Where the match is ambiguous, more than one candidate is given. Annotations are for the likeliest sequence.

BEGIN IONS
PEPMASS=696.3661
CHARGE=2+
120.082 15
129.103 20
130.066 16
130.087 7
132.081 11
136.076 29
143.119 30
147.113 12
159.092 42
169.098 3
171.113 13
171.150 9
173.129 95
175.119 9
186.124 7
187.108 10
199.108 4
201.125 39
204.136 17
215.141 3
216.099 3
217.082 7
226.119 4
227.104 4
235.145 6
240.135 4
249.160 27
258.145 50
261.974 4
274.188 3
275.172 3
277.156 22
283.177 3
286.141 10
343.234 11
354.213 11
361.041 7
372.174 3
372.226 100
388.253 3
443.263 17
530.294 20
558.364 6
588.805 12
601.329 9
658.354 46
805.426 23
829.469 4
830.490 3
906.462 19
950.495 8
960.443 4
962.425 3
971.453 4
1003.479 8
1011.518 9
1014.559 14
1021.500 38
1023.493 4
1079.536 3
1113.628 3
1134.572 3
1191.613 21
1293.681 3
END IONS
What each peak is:
mz,ion
372.226,y4
173.129,a2
258.145,b3
658.354,y8
201.125,b2
1021.500,y11
143.119,internal-IG-CO
805.426,y9
1191.613,y13
129.103,y1-H2O
530.294,y6
906.462,y10
443.263,y5
204.136,y2
120.082,Imm-F
171.113,internal-IG
147.113,y1
354.213,y4-H2O
187.108,y2-NH3
286.141,internal-GID
601.329,y7
1003.479,y11-H2O
130.087,y1-NH3
186.124,y2-H2O
217.082,internal-DT
226.119,internal-PAG
240.135,b3-H2O
275.172,y3
169.098,internal-AP
216.099,internal-GAS
1134.572,y12
Peptide call: SIGIDTFGASAPAGK [99%]
Molecular formula: C61H98N16O21
Calculated mass: 1390.7092 Da
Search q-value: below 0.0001

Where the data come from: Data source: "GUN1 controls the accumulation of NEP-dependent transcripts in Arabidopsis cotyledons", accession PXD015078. Derived from Arabidopsis thaliana. Sample details: strain: Col-0; genotype: wild type; material: seedlings (cotyledons); treatment: none (no lincomycin); time: 6 days after sowing; extract: soluble protein fraction. Digestion of the proteins employed trypsin. Instrument for these spectra: Q Exactive.